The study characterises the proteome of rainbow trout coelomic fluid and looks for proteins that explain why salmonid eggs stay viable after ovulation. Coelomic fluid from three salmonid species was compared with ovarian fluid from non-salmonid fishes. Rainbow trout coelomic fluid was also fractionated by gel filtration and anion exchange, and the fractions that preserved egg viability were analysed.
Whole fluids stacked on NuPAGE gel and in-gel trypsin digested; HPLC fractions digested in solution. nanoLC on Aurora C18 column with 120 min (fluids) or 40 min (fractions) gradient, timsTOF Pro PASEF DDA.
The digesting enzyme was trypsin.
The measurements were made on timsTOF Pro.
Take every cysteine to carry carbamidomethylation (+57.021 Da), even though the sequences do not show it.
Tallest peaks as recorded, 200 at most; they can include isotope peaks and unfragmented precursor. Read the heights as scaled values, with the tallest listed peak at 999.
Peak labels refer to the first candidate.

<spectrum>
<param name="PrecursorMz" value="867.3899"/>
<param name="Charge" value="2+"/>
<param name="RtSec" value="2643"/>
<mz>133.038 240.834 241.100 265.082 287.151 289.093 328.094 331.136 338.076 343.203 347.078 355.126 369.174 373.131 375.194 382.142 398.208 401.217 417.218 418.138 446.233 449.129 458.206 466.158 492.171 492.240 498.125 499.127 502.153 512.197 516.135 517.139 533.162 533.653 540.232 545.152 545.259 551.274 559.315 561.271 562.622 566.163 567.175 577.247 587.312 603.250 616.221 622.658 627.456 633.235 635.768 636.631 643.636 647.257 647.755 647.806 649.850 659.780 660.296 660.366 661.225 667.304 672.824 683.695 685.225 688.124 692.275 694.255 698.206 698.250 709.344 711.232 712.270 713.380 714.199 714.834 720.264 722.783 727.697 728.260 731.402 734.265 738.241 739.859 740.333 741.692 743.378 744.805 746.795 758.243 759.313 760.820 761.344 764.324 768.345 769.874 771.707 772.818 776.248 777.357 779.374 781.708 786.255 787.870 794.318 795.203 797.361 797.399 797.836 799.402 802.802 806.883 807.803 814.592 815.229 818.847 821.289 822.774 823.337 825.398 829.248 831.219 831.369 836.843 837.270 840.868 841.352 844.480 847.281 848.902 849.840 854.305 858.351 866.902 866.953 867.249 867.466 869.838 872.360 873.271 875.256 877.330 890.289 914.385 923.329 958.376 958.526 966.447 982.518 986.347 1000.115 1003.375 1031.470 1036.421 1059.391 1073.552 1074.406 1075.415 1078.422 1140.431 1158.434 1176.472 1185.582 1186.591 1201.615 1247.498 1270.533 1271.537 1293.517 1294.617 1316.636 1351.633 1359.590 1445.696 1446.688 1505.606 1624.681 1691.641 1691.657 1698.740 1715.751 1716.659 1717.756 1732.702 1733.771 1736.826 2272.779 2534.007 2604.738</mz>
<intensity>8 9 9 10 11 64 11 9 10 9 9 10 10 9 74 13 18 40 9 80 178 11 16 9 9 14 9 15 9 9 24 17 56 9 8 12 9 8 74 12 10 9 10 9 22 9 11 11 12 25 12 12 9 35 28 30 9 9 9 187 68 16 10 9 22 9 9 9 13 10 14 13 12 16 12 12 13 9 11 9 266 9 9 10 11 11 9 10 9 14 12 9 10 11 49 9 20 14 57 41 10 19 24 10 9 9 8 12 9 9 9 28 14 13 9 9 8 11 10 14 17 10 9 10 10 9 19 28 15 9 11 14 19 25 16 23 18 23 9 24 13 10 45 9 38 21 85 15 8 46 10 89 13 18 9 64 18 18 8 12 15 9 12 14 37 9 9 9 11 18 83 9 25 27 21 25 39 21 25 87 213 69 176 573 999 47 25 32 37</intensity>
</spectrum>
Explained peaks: 375.194 [y3 +AER] | 446.233 [y4 +A] | 559.315 [y5 +L] | 660.366 [y6 +T] | 731.402 [y7 +A] | 844.480 [y8 +I] | 958.526 [y9 +N] | 1073.552 [y10 +D] | 1201.615 [y11 +Q] | 1316.636 [y12 +D] | 1445.696 [y13 +E] | 289.093 [b2 +CQ] | 418.138 [b3 +E] | 533.162 [b4 +D] | 661.225 [b5 +Q] | 776.248 [b6 +D] | 890.289 [b7 +N] | 1003.375 [b8 +I] | 1074.406 [b9 +A] | 1359.590 [b12 +TLA] | 713.380 [y7-H2O] | 714.834 [y13-NH3^2] | 516.135 [b4-NH3] | 758.243 [b6-H2O] | 873.271 [b7-NH3] | 986.347 [b8-NH3] | 1158.434 [b10-NH3] | 1270.533 [b11-H2O] | 1271.537 [b11-NH3] | 1733.771 [precursor] | 355.126 [int. QED-H2O] | 373.131 [int. QED] | 517.139 [b4-NH3 13C] | 1075.415 [b9 13C] | 1446.688 [y13 13C]
Assignment: CQEDQDNIATLAAER (confidence 0.99)
Modifications: only the fixed ones
Molecular formula: C68H112N22O29S
Theoretical neutral mass: 1732.7686 Da
Precursor mass error: -1.9 ppm
Cleavages seen: 11 of 14
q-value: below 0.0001
Neutral mass: 1732.765 Da
Residues the ladder does not order: C1-Q2, A13-R15